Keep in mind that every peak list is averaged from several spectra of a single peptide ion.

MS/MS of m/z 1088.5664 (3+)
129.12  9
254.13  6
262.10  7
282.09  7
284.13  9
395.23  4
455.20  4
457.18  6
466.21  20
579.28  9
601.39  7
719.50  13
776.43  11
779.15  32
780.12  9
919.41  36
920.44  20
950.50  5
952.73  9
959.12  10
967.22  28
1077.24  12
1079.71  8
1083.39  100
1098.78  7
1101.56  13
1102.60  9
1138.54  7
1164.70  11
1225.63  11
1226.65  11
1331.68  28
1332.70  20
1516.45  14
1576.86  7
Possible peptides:
  HPGFQAGTRPLLALDNPFPTTLPENLFGDK - probable
Modified residues: none; Calculated monoisotopic mass: 3262.6775 Da; Order not shown by the fragments: H1-Q5, A6-F18, P19-L22, P23-N25, F27-G28, D29-K30
Peaks accounted for: y2 +DK (262.10); y4 +FG (466.21); y5 +L (579.28); y8 +PEN (919.41); y12 (1331.68); b5++ (284.13); b18++ (967.22); y1-H2O (129.12); y17-H2O++ (950.50); y22-H2O++ (1225.63); b15-H2O++ (779.15); y8 M+1 (920.44); y12 M+1 (1332.70)

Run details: The specimen is from Zea mays. Fragment ions were generated by HCD. Fragment m/z values are accurate only to about 0.5.